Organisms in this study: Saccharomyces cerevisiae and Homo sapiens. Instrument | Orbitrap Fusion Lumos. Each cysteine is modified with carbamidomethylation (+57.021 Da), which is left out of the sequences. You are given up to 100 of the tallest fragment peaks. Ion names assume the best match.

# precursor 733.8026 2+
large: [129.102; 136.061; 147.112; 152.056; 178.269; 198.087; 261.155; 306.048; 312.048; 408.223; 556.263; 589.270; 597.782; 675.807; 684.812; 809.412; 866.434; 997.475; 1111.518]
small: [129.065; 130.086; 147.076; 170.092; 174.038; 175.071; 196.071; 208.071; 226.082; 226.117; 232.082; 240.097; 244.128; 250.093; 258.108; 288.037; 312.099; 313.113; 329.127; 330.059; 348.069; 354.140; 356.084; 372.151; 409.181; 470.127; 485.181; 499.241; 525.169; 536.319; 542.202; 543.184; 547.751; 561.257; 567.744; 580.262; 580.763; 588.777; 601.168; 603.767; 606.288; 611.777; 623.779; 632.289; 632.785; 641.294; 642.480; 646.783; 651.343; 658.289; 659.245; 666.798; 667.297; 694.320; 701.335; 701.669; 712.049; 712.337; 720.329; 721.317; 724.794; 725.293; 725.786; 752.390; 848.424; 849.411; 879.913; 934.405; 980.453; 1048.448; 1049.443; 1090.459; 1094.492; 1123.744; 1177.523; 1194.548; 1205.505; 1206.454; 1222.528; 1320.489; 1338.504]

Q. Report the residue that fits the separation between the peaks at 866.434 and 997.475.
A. Between the peaks lies a gap of 131.041, matching methionine (M), for which the residue mass is 131.040.

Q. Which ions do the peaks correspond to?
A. 129.102 is y1-H2O, 130.086 is y1-NH3, 147.076 is a2, 147.112 is y1, 175.071 is b2, 244.128 is y2-NH3, 258.108 is b3-H3PO4, 261.155 is y2, 356.084 is b3, 372.151 is b4-H3PO4, 408.223 is y3, 470.127 is b4, 499.241 is y9^2, 536.319 is y4, 547.751 is y10-NH3^2, 556.263 is y10^2, 597.782 is y11-H3PO4^2, 601.168 is b5, 641.294 is y12-H3PO4^2, 651.343 is y5, 684.812 is precursor-H3PO4^2, 724.794 is precursor-H2O^2, 725.293 is precursor-NH3^2, 725.786 is precursor-NH3^2+i, 752.390 is y6, 809.412 is y7, 848.424 is y8-H2O, 849.411 is y8-NH3, 866.434 is y8, 980.453 is y9-NH3, 997.475 is y9, 1094.492 is y10-NH3, 1111.518 is y10, 1194.548 is y11-H3PO4, 1206.454 is b11, 1320.489 is b12

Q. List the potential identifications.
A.
* SST(ph)NMGGTDKFNK: 98%

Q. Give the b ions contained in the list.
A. b2, b3, b4, b5, b11 and b12.